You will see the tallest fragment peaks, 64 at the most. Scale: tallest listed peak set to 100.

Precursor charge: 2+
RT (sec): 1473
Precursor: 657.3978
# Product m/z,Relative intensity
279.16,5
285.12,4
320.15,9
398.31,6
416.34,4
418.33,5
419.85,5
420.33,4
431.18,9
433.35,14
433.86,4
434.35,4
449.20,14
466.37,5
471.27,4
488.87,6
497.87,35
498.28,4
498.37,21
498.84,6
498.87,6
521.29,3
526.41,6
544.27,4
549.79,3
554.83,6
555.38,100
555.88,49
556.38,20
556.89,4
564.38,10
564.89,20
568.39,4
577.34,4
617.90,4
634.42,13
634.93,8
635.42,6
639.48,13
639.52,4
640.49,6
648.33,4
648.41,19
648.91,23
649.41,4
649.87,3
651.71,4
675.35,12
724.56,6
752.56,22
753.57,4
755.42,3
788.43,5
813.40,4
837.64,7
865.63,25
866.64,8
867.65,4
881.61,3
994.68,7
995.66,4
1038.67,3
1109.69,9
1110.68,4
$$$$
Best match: RLKKILIEDW (almost certain)
Elemental formula: C62H104N16O15; Error: -4.3 ppm; Matched intensity: 56%; Backbone bonds with an ion: 7 of 9; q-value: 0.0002; Source protein: Glucosidase 2 subunit beta (PRKCSH, P14314); Location: 139-148; Taxon: Homo sapiens; Residues whose order the peaks leave open: R1-K3
Peak labels: 320.15: y2+, 398.31: b3+, 431.18: y3-H2O+, 433.35: b7++, 449.20: y3+, 497.87: b8++, 498.37: a4+, 526.41: b4+, 544.27: y4-H2O+, 555.38: b9++, 639.48: b5+, 648.41: precursor-H2O++, 675.35: y5+, 724.56: a6+, 752.56: b6+, 753.57: b6+ M+1, 788.43: y6+, 837.64: a7+, 865.63: b7+, 866.64: b7+ M+1, 994.68: b8+, 995.66: b8+ M+1, 1109.69: b9+, 1110.68: b9+ M+1

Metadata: The analysed material came from Homo sapiens. Sample details: material: neural retina; clinical group: healthy (no visual impairment). Proteins were subjected to digestion with chymotrypsin. Mass spectrometer: timsTOF Pro 2. Low-resolution MS/MS; allow 0.5 m/z on fragment masses.